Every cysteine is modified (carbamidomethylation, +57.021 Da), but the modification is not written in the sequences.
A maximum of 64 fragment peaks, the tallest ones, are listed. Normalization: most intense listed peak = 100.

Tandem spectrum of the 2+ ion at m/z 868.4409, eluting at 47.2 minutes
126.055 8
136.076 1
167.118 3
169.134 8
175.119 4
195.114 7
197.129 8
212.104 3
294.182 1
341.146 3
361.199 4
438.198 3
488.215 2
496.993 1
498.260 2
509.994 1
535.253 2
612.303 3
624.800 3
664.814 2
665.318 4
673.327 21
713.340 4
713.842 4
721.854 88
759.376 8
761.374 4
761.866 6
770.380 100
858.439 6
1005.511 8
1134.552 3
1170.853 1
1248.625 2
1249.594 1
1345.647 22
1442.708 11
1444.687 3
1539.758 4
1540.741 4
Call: PVPPPNEFVFNHWR
Assignment confidence: 0.99
Formula: C84H114N22O19 | Theoretical neutral mass: 1734.8631 Da | Precursor error: +2.4 ppm | Intensity explained: 93% | Backbone bonds with an ion: 12 of 13 | Protein match: Beta-1,3-galactosyltransferase 2 (B3GALT2, O43825) | Taxon: Homo sapiens | Neutral mass: 1734.867 Da
Fragment matches: y12++ (770.380) | y11++ (721.854) | y10 (1345.647) | y10++ (673.327) | y11 (1442.708) | y5 (759.376) | y7 (1005.511) | b2 (197.129) | a2 (169.134) | internal PP (195.114) | y12-NH3++ (761.866) | y6 (858.439) | y12 (1539.758) | y1 (175.119) | y2 (361.199) | y11-NH3++ isotope (713.842) | y11-NH3++ (713.340) | y12-H2O++ (761.374) | internal PN (212.104) | y8 (1134.552) | internal PNE (341.146) | y4 (612.303) | internal PP-CO (167.118) | internal PPNE (438.198) | y9++ (624.800) | internal PNEF (488.215) | y3 (498.260) | internal PPPNE (535.253) | y10-NH3++ (664.814) | b3 (294.182)

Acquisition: Taxon: Homo sapiens. Acquired with HCD fragmentation.